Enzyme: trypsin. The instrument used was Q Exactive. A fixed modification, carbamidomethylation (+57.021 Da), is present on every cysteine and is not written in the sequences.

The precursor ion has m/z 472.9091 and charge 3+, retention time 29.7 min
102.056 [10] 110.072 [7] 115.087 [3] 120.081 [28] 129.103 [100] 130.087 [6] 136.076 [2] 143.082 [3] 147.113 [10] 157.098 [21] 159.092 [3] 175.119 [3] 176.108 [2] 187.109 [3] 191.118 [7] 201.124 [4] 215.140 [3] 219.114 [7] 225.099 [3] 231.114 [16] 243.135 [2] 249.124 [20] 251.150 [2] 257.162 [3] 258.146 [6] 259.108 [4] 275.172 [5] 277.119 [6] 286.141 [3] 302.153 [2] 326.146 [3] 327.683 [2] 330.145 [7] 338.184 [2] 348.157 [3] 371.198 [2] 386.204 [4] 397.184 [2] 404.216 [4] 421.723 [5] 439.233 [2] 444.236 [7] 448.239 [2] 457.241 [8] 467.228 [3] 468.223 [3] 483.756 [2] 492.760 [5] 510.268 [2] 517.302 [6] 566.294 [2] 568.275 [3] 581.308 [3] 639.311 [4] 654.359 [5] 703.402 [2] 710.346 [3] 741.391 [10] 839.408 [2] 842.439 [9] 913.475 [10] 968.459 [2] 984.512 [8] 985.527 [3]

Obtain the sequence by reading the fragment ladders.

The precursor ion (m/z 472.9091, charge 3+) has a neutral mass of 1415.705 Da.

y ladder from the C-terminus, baseline water + proton = 19.018:
y1 147.113: +128.095 = K
y2 275.172: +128.059 = Q
y3 404.216: +129.044 = E
y4 517.302: +113.086 = L/I
y5 654.359: +137.057 = H
y6 741.391: +87.032 = S
y7 842.439: +101.048 = T
y8 913.475: +71.036 = A
y9 984.512: +71.037 = A
Between the last y ion and the whole peptide (MH+): 432.20 = an unassigned stretch

b ions in order from the N-terminus, measured from a proton (1.007):
b 157.098: +156.091 = tentatively R, or G + V, order unknown
b 286.141: +129.043 = E

Joining the ladders at b 286.141 and y 984.512: 147.07 = F

Reading, N- to C-terminus: (156.091 Da)EFAATSHLEQK (unresolved stretches are given as masses). Leu and Ile weigh the same, so both are written L.

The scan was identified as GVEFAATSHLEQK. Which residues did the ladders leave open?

Gap 156.091 -> GV (156.090)
Whole peptide: calculated 1415.704 Da, measured 1415.705.

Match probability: 99%
Peak annotations:
mz,ion
147.113,y1 +K
275.172,y2 +Q
404.216,y3 +E
517.302,y4 +L
654.359,y5 +H
327.683,y5^2+
741.391,y6 +S
371.198,y6^2+
842.439,y7 +T
421.723,y7^2+
913.475,y8 +A
457.241,y8^2+
984.512,y9 +A
492.760,y9^2+
566.294,y10^2+ +F
157.098,b2 +GV
286.141,b3 +E
130.087,y1-NH3
257.162,y2-H2O
386.204,y3-H2O
448.239,y8-H2O^2+
483.756,y9-H2O^2+
129.103,a2
258.146,a3
115.087,internal AA-CO
143.082,internal AA
191.118,internal FA-CO
215.140,internal LE-CO
219.114,internal FA
225.099,internal SH
243.135,internal LE
249.124,internal EF-CO
251.150,internal HL
259.108,internal EF-H2O
277.119,internal EF
326.146,internal TSH
330.145,internal EFA-H2O
338.184,internal SHL
348.157,internal EFA
397.184,internal ATSH
439.233,internal TSHL
467.228,internal SHLE
102.056,imm. E
110.072,imm. H
120.081,imm. F